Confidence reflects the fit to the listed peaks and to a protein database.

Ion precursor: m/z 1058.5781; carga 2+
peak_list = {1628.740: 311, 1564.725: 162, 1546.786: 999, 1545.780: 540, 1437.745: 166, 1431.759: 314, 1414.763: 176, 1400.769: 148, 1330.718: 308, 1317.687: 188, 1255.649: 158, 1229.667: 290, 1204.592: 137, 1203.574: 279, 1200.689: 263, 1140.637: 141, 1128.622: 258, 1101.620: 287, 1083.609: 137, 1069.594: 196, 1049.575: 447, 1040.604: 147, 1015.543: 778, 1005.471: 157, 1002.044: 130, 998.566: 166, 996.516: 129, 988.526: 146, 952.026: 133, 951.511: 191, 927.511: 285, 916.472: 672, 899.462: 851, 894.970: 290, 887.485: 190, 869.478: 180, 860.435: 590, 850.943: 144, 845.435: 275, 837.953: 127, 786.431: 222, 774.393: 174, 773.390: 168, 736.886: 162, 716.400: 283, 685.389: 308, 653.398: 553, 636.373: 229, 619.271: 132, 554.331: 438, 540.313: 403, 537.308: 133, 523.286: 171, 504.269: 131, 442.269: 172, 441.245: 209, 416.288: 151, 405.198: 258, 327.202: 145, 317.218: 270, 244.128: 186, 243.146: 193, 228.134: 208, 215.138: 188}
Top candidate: ITINKDTTTIVAEGNEVAVK
Conf.: 99%
Mods: none; Elemental formula: C91H158N24O33; Calculated mass: 2115.1423 Da; Error: -0.3 ppm; Cleavages seen: 15 of 19; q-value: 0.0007; Precursor neutral mass: 2115.142 Da; Order not fixed by the main ion series: G14-E16, A18-K20
Peak labels: b_2 215.138 | internal IN 228.134 | internal NK 243.146 | internal KD 244.128 | y_3 317.218 | y_4 416.288 | b_4 442.269 | b_12^2+ 636.373 | b_6 685.389 | y_7 716.400 | b_7 786.431 | y_16^2+ 837.953 | y_8 845.435 | b_16^2+ 850.943 | b_8-18 869.478 | b_8 887.485 | y_17^2+ 894.970 | y_9-17 899.462 | y_9 916.472 | y_18^2+ 951.511 | b_9 988.526 | y_19^2+ 1002.044 | y_10 1015.543 | parent-18^2+ 1049.575 | b_10-18 1083.609 | b_10 1101.620 | y_11 1128.622 | b_11 1200.689 | y_12 1229.667 | y_13 1330.718 | b_13 1400.769 | y_14-17 1414.763 | y_14 1431.759 | y_15 1546.786

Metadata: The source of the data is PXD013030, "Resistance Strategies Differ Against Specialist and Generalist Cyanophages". Sample conditions: organism: Synechococcus; treatment: cyanophage infection. The proteins had been digested by trypsin. Spectra were recorded on Q Exactive using HCD fragmentation.